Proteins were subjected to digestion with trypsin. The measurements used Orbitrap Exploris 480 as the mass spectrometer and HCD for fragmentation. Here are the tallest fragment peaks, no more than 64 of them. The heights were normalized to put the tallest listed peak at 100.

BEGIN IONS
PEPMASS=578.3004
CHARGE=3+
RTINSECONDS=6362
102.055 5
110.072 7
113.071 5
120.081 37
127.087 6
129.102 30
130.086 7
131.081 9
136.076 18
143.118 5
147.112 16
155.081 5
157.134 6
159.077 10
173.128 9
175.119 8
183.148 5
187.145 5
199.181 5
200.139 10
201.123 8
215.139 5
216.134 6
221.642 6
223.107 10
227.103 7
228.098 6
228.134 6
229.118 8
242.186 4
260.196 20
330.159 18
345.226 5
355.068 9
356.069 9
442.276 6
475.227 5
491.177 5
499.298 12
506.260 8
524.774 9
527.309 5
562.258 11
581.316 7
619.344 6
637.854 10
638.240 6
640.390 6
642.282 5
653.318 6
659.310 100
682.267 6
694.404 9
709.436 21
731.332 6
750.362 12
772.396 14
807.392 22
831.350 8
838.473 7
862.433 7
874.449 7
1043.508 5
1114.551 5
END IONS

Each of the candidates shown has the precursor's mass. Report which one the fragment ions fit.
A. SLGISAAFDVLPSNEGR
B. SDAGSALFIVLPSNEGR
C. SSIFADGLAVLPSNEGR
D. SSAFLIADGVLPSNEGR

D - SSAFLIADGVLPSNEGR. The counts of b and y ions that match are 8 for A, 7 for B, 8 for C and 11 for D.

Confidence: 99%
Interpreted peaks: 102.06 [imm(E)] | 120.08 [imm(F)] | 175.12 [y1] | 228.10 [b3-H2O] | 330.16 [y6^2+] | 475.23 [y4] | 506.26 [b5] | 562.26 [y5] | 619.34 [b6] | 642.28 [y6-NH3] | 659.31 [y6] | 772.40 [y7] | 862.43 [b9] | 1043.51 [y10] | 1114.55 [y11]